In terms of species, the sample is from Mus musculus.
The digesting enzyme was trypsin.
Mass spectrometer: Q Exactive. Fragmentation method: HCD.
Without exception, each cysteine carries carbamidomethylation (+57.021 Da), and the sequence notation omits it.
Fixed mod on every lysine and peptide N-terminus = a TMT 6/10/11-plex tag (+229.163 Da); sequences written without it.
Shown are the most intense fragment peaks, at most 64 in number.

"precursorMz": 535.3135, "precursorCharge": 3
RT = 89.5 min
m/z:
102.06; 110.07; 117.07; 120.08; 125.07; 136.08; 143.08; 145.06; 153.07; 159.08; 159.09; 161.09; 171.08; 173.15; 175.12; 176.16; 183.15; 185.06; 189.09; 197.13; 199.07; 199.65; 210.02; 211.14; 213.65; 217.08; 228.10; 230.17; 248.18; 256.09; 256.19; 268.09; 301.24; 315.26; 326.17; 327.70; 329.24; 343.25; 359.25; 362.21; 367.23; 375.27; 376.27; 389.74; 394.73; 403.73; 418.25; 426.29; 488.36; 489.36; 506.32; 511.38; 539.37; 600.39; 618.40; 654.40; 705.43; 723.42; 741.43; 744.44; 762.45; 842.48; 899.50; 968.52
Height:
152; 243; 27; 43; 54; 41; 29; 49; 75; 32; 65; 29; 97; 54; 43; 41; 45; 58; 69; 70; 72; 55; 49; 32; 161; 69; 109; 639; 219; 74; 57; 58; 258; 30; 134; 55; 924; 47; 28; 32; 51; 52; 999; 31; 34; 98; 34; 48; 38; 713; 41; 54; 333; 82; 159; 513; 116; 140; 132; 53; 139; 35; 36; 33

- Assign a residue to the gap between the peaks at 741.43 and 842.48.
  The gap amounts to 101.05; the matching residue is threonine (T) at residue mass 101.05.

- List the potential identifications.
    VPLDSTGSELK - 99%

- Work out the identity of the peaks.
  E immonium = 102.06 | internal GS-CO = 117.07 | internal GS = 145.06 | internal TG = 159.08 | internal ST-CO = 161.09 | internal ST-H2O = 171.08 | internal PL-CO = 183.15 | internal ST = 189.09 | internal SE-H2O = 199.07 | internal PL = 211.14 | internal SE = 217.08 | tag ion = 230.17 | a1 = 301.24 | internal PLD = 326.17 | b1 = 329.24 | y1-NH3 = 359.25 | y1 = 376.27 | b2 = 426.29 | y2 = 489.36 | a3 = 511.38 | b3 = 539.37 | y3-H2O = 600.39 | y3 = 618.40 | b4 = 654.40 | y4 = 705.43 | b5-H2O = 723.42 | b5 = 741.43 | y5-H2O = 744.44 | y5 = 762.45 | b6 = 842.48 | b7 = 899.50 | b8-H2O = 968.52